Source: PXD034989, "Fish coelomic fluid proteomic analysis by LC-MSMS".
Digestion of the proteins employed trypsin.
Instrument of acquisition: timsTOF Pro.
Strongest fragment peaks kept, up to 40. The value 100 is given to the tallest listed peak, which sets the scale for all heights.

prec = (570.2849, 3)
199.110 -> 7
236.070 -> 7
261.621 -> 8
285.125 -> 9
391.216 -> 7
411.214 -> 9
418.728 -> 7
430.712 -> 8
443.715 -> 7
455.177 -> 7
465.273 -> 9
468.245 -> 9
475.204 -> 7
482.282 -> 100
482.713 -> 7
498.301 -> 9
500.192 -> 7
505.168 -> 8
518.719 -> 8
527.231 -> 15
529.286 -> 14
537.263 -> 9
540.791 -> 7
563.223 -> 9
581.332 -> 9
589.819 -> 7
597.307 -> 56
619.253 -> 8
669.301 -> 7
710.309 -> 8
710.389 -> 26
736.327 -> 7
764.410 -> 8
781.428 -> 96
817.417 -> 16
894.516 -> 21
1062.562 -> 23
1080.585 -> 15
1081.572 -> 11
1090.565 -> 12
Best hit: SDLESPEGIAIDHLGR
Certainty: 0.90
Residues whose order the peaks leave open: S1-P6, E7-G8, H13-R16
Peaks accounted for: 391.216: y7 2+, 468.245: int. PEGIA, 482.282: y4, 540.791: y10 2+, 597.307: y5, 710.389: y6, 764.410: y7-NH3, 781.428: y7, 894.516: y8, 1062.562: y10-H2O, 1080.585: y10